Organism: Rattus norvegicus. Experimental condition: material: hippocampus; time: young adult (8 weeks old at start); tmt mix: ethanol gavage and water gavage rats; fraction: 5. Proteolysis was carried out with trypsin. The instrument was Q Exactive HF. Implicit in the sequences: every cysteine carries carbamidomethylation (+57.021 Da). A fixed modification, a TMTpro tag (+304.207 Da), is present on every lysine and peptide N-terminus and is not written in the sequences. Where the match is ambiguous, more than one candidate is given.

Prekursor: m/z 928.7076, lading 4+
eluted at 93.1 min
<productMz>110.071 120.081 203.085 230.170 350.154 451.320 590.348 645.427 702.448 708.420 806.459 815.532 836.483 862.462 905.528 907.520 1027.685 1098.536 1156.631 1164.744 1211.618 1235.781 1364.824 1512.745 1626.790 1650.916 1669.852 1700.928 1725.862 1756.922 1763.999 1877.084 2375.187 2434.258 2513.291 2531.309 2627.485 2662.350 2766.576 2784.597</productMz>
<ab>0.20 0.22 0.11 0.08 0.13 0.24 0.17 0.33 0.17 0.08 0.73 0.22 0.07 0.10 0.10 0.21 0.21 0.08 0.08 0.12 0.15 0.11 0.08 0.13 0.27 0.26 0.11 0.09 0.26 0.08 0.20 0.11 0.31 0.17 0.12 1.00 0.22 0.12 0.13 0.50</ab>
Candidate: MAFLDAAGCLMPPAYEPWTEHNVPEEK, probability 0.60
Precursor neutral mass: 3710.801 Da
Peak annotations: 110.071: immonium H; 120.081: immonium F; 451.320: y1; 806.459: y4; 905.528: y5; 1156.631: y7; 1669.852: y11